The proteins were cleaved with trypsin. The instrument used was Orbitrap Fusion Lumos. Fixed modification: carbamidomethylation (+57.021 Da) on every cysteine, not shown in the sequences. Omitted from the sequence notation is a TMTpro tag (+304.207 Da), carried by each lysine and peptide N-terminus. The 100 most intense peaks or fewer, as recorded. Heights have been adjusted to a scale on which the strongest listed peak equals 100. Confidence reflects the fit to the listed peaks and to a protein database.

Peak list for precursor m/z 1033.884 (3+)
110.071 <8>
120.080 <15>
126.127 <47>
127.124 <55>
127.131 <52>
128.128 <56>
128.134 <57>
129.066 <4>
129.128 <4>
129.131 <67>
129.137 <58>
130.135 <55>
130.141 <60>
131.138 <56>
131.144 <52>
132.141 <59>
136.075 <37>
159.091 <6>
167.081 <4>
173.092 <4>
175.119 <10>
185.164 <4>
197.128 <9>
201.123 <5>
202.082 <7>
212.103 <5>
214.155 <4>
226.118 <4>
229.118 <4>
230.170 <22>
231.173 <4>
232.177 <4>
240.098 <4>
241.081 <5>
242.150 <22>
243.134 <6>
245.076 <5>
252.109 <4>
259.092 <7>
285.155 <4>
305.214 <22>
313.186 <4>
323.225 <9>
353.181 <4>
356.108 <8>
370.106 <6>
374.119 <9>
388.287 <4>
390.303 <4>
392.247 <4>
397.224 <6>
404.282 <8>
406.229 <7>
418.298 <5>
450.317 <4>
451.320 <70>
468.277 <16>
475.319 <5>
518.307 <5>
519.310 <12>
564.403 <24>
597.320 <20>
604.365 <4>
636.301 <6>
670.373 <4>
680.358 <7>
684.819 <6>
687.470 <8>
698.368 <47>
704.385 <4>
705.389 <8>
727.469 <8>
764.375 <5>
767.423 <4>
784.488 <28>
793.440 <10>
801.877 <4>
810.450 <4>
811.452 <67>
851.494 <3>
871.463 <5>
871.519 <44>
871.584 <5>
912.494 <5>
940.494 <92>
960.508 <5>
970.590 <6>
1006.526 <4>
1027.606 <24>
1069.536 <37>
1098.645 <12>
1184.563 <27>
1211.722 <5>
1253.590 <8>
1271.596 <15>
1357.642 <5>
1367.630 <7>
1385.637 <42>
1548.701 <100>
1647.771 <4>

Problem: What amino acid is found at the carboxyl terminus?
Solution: Lysine (K).

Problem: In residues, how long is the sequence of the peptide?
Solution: Its length is 22 residues.

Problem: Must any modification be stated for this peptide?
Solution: None.

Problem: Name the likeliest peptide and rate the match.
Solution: {"YETLEEDSNYVLQLAGVSGYLK": "99%"}

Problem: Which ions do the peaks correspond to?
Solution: b10 at 1548.701, b5 at 940.494, y1 at 451.320, b4 at 811.452, reporter ion at 129.131, reporter ion at 130.141, reporter ion at 132.141, reporter ion at 129.137, reporter ion at 128.134, reporter ion at 131.138, reporter ion at 128.128, reporter ion at 130.135, reporter ion at 127.124, reporter ion at 131.144, reporter ion at 127.131, reporter ion at 126.127, b3 at 698.368, y5 at 871.519, b9 at 1385.637, b6 at 1069.536, Y immonium at 136.075, y4 at 784.488, b7 at 1184.563, y2 at 564.403, y7 at 1027.606, whole tag at 305.214, internal-LQ at 242.150, b2 at 597.320, b1 at 468.277, b8 at 1271.596, y8 at 1098.645, b4-H2O at 793.440, internal-EED at 374.119, b8-H2O at 1253.590, internal-EED-H2O at 356.108, y3 at 727.469, internal-SN at 202.082, b3-H2O at 680.358, b9-H2O at 1367.630, internal-EE at 259.092, y6 at 970.590, internal-LE at 243.134, y9 at 1211.722, internal-ED at 245.076, a5 at 912.494, a9 at 1357.642, internal-EE-H2O at 241.081, a3 at 670.373, internal-LQ-CO at 214.155, internal-QLA at 313.186, internal-AG at 129.066, reporter ion at 129.128, b11 at 1647.771

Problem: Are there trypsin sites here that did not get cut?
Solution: Missed sites: 0.

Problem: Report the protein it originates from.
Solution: Carbohydrate sulfotransferase 11 (Chst11, Q9JME2), residues 279 to 300.